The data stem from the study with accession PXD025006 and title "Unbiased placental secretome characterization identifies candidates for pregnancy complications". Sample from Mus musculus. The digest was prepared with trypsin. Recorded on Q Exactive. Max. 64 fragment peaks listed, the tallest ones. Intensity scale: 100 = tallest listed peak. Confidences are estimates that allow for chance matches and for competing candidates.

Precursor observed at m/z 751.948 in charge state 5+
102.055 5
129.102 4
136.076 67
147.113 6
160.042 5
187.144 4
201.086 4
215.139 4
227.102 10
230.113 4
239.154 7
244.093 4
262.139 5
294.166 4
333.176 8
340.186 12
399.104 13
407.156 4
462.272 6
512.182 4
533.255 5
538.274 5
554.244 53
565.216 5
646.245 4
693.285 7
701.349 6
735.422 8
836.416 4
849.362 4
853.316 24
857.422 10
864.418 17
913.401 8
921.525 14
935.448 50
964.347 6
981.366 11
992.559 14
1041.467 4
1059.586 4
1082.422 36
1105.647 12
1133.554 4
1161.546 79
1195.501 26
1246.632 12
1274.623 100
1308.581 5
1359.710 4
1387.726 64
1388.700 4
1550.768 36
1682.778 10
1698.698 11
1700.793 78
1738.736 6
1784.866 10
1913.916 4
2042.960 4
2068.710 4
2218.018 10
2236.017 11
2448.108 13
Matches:
* RHPYFYAPELLYYAEQYNEILTQC(+57.02)C(+57.02)AEADK: 0.99
Calculated mass: 3754.7072 Da
Bonds covered: 21 of 29
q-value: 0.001
Observed mass: 3754.704 Da
Residues the ladder does not order: R1-H2, P3-F5, P8-E9, Q16-E19, A26-E27
Identified fragments:
y1: 147.11
y2: 262.14
y3: 333.18
y5: 533.26
y6: 693.29
y7: 853.32
y8: 981.37
y9: 1082.42
y10: 1195.50
y11: 1308.58
b2: 294.17
b5: 701.35
b6: 864.42
b7: 935.45
b9: 1161.55
b10: 1274.62
b11: 1387.73
b12: 1550.77
b13^2+: 857.42
b14: 1784.87
b15: 1913.92
b19: 2448.11
y1-H2O: 129.10
y8-NH3: 964.35
y14-NH3^2+: 849.36
a6: 836.42
a9: 1133.55
a10: 1246.63
a11: 1359.71
internal LT-CO: 187.14
internal AE: 201.09
internal LT: 215.14
internal PE: 227.10
internal TQ: 230.11
internal NE: 244.09
internal PEL: 340.19
internal YNE: 407.16
imm(E): 102.06
imm(Y): 136.08